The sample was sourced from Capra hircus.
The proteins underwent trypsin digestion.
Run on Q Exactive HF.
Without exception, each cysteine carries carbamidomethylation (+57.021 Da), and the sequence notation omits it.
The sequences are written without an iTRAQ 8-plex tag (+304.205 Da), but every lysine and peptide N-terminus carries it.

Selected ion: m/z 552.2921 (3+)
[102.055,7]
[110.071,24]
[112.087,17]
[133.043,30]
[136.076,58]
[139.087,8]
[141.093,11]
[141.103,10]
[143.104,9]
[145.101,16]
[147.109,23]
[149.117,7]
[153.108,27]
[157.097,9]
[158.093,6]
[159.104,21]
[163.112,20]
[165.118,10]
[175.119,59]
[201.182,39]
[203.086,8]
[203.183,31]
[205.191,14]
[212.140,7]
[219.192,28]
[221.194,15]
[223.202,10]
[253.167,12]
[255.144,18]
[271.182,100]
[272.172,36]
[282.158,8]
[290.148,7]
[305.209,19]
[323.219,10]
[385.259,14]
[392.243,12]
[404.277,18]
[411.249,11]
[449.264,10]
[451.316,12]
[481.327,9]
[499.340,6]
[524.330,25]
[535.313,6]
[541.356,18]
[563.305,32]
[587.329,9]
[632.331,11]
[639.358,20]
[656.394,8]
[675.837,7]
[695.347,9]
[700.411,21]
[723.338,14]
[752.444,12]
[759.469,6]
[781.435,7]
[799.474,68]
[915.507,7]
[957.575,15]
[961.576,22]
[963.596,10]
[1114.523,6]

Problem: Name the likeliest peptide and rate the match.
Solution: SGNCYLDIRPR (prob. 99%)

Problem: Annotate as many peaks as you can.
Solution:
175.119: y1
272.172: y2
541.356: y4
271.182: y4 2+
656.394: y5
392.243: b1
449.264: b2
563.305: b3
723.338: b4
1114.523: b7
158.093: y1-NH3
255.144: y2-NH3
411.249: y3-NH3
524.330: y4-NH3
639.358: y5-NH3
752.444: y6-NH3
915.507: y7-NH3
535.313: a3
695.347: a4
112.087: imm R-NH3
133.043: imm C(cam)
136.076: imm Y

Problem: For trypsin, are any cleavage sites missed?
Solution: No missed sites.

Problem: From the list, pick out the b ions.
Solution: b1, b2, b3, b4 and b7.